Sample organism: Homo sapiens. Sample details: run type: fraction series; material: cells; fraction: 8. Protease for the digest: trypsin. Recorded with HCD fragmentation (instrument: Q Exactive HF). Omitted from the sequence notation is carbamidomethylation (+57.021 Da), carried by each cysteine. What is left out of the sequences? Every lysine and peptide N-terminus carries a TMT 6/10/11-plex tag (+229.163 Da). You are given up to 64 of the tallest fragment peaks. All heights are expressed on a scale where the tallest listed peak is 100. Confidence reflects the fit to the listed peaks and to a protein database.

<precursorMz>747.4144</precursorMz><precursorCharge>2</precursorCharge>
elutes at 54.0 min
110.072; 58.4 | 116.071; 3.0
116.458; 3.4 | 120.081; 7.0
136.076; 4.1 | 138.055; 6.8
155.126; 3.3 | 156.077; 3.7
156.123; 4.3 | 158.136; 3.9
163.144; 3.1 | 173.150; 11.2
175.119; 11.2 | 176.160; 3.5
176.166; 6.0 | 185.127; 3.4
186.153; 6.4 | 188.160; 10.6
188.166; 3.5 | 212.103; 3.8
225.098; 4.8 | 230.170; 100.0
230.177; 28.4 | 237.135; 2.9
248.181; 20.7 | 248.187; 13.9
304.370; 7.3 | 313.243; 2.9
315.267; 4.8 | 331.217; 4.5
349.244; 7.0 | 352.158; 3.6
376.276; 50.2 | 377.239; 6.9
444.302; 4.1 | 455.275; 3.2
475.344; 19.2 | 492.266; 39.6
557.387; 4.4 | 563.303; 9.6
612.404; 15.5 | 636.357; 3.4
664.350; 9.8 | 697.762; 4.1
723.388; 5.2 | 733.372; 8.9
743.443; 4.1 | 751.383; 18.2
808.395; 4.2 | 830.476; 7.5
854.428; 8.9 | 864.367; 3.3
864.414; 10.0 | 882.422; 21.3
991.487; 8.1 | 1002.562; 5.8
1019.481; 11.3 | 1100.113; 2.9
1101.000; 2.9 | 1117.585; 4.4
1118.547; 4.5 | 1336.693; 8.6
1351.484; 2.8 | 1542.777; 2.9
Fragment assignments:
* 376.276 = y1 +K
* 475.344 = y2 +V
* 612.404 = y3 +H
* 743.443 = y4 +M
* 830.476 = y5 +S
* 1002.562 = y7 +AT
* 1117.585 = y8 +D
* 377.239 = b1 +F
* 492.266 = b2 +D
* 563.303 = b3 +A
* 664.350 = b4 +T
* 751.383 = b5 +S
* 882.422 = b6 +M
* 1019.481 = b7 +H
* 1118.547 = b8 +V
* 733.372 = b5-18
* 864.414 = b6-18
* 349.244 = a1
* 636.357 = a4
* 723.388 = a5
* 854.428 = a6
* 991.487 = a7
* 237.135 = internal-HV
* 110.072 = Imm-H
* 120.081 = Imm-F
* 230.170 = whole tag
Match: FDATSMHVK
Assignment confidence: 99%
Calculated monoisotopic mass: 1492.8114 Da; Mass error: +1.9 ppm; Bond coverage: 8 of 8; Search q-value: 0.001; Protein's organism: Homo sapiens; Residues the ladder does not order: none